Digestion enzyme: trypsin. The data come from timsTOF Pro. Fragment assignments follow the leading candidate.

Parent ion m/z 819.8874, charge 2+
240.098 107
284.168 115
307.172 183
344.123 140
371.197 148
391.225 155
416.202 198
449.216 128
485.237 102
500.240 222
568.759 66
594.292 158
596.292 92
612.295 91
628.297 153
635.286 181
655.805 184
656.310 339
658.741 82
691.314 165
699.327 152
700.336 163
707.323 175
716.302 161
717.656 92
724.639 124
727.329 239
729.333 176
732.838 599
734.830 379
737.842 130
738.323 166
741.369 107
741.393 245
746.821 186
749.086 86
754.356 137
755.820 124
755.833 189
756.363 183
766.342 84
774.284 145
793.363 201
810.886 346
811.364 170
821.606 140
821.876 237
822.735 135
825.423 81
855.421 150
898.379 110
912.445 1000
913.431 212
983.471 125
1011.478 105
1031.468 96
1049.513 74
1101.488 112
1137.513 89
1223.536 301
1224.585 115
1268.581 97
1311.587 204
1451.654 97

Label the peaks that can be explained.
y2 +HK = 284.168, y3 +S = 371.197, y4 +E = 500.240, y5 +Q = 628.297, y6 +I = 741.393, y7 +N = 855.421, y8 +G = 912.445, y9 +H = 1049.513, y10(2+) +S = 568.759, y11(2+) +S = 612.295, y12(2+) +S = 655.805, y13(2+) +A = 691.314, y14(2+) +S = 734.830, b5 = 416.202, b8 +SSH = 727.329, b10 +GN = 898.379, b11 +I = 1011.478, b13 +QE = 1268.581, b15(2+) +SH = 746.821, y14-NH3 = 1451.654, y15-H2O(2+) = 754.356, b6-H2O = 485.237, b9-H2O = 766.342, b15-H2O(2+) = 737.842, b15-NH3(2+) = 738.323, prec-H2O(2+) = 810.886, prec-NH3(2+) = 811.364

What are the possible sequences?
LGSASSSHGNIQESHK
Chance of being right: 0.99
Other candidates: none

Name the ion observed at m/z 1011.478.
Ion: b11. m/z: 1011.478. Corresponds to the first 11 residues (LGSASSSHGNI), charge 1+.

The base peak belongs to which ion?
The signal at m/z 912.445 is annotated y8: the last 8 residues (GNIQESHK), charge 1+.

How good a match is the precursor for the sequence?
The deviation from the calculated m/z of 819.8952 is -9.5 ppm.

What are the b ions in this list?
b5, b8, b10, b11, b13 and b15.